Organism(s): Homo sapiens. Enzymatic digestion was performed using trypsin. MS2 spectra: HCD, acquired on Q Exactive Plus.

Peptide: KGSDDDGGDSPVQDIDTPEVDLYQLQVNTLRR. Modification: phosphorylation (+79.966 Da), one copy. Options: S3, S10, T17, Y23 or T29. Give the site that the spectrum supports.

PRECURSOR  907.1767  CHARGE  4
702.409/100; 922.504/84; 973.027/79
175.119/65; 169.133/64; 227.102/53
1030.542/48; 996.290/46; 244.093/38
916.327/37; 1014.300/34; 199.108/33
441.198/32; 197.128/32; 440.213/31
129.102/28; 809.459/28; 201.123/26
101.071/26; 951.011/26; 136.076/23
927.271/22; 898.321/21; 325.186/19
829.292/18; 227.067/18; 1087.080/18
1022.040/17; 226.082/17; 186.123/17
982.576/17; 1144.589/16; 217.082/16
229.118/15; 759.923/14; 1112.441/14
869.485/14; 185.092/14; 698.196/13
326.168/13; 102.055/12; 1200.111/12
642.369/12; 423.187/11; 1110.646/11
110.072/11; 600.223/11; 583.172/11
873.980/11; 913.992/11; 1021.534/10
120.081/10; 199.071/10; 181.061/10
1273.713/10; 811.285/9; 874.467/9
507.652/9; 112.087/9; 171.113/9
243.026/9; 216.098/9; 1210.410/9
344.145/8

Take b5 at 583.172, b6 at 698.196 and b9 at 927.271: this evidence fits S3 and not S10. The site that agrees with y16^2 at 973.027, b10 at 1014.300 and y17^2 at 1030.542 is S3 and not T17. The modification must be on S3, not on Y23, to fit y11^2 at 702.409, y15^2 at 922.504 and y16^2 at 973.027. The modification resides on S3; written in full, KGS(ph)DDDGGDSPVQDIDTPEVDLYQLQVNTLRR.

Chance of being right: 99%
What each peak is: 101.07 immonium Q; 102.06 immonium E; 112.09 immonium R-17; 136.08 immonium Y; 169.13 PV-28 internal; 171.11 TP-28 internal; 175.12 y1; 185.09 SP internal; 186.12 b2; 197.13 PV internal; 199.07 DT-18 internal; 199.11 TP internal; 201.12 DI-28 internal; 216.10 NT internal; 217.08 DT internal; 227.10 PE internal; 229.12 DI internal; 244.09 QD internal; 325.19 PVQ internal; 326.17 PEV internal; 344.15 DID internal; 440.21 PVQD internal; 441.20 PEVD internal; 507.65 b10^2; 583.17 b5; 600.22 b6-98; 642.37 y5-17; 698.20 b6; 702.41 y11^2; 759.92 y12^2; 809.46 y13^2; 829.29 b9-98; 869.49 y7-17; 873.98 y14^2; 913.99 y15-17^2; 916.33 b10-98; 922.50 y15^2; 927.27 b9; 973.03 y16^2; 982.58 y8-17; 996.29 b10-18; 1014.30 b10; 1021.53 y17-18^2; 1022.04 y17-17^2; 1030.54 y17^2; 1087.08 y18^2; 1110.65 y9-17; 1112.44 b12-98; 1144.59 y19^2; 1200.11 y20-17^2; 1210.41 b12; 1273.71 y10-17